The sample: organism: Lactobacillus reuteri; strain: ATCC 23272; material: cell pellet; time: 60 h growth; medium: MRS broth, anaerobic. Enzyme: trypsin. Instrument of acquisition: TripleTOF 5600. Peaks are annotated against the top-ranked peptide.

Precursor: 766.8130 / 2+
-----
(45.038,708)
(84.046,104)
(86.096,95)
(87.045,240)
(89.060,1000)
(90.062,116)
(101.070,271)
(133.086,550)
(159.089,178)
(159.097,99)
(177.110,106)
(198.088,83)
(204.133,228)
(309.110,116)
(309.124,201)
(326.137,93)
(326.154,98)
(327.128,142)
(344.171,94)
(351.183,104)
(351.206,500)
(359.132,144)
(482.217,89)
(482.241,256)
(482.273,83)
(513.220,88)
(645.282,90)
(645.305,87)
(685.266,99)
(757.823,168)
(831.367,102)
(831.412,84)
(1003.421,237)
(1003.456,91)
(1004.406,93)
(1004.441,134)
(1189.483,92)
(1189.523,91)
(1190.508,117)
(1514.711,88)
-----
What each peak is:
mz,ion
84.046,imm. Q-NH3
101.070,a_1
159.089,imm. W
198.088,b_2-H2O
204.133,y_2
326.154,b_3-H2O
327.128,b_3-NH3
351.206,y_3
359.132,int WGD
482.241,y_4
513.220,b_4-NH3
645.305,y_5
685.266,b_6-NH3
757.823,parent-H2O²⁺
831.367,y_6
1003.421,y_8
1004.441,y_8 isotope
1189.523,y_9
1190.508,y_9 isotope
Call: QSQWGDWYMFGK
Certainty: high
Other possibilities: none
Molecular formula: C72H93N17O19S
Matched intensity: 42%
Bond coverage: 7 of 11
Residues whose order the peaks leave open: Q1-Q3, G5-D6, G11-K12